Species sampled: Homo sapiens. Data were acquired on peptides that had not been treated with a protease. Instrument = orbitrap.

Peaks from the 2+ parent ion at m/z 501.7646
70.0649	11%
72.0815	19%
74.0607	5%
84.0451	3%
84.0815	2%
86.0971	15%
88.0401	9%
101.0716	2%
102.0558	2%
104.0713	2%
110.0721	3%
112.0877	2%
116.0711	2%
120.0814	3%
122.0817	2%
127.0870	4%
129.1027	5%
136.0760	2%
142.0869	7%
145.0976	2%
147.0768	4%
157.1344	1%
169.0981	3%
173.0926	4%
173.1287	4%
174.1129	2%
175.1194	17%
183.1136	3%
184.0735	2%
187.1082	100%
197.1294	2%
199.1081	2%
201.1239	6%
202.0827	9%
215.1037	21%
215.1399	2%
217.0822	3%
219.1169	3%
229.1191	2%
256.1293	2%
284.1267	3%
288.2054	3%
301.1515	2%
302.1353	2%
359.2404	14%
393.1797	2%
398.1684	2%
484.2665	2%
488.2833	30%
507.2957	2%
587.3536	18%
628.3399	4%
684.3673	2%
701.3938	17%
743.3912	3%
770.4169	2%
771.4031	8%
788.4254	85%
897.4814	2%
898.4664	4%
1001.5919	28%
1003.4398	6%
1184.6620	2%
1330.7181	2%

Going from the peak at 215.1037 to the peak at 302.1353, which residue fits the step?
Delta = 87.0316; match: serine (S) (residue mass 87.0320).

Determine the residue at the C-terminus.
Arginine [R].

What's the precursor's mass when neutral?
With 1.00728 as the proton mass, (m/z − 1.00728) × 2 = 1001.515 Da.

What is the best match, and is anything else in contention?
{"DVSNVEAIR": 0.99}

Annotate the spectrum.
{"72.08": "imm(V)", "84.05": "imm(E-18)", "86.10": "imm(L/I)", "88.04": "a(1)", "102.06": "imm(E)", "112.09": "imm(R-17)", "175.12": "y(1)", "184.07": "int. SN-18", "187.11": "a(2)", "201.12": "int. VE-28", "202.08": "int. SN", "215.10": "b(2)", "229.12": "int. VE", "284.13": "b(3)-18", "288.21": "y(2)", "301.15": "int. VSN", "302.14": "b(3)", "359.24": "y(3)", "398.17": "b(4)-18", "488.28": "y(4)", "587.35": "y(5)", "684.37": "y(6)-17", "701.39": "y(6)", "770.42": "y(7)-18", "771.40": "y(7)-17", "788.43": "y(7)"}

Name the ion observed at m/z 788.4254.
The annotation at m/z 788.4254 is y(7), which stands for the last 7 residues (SNVEAIR), charge 1+.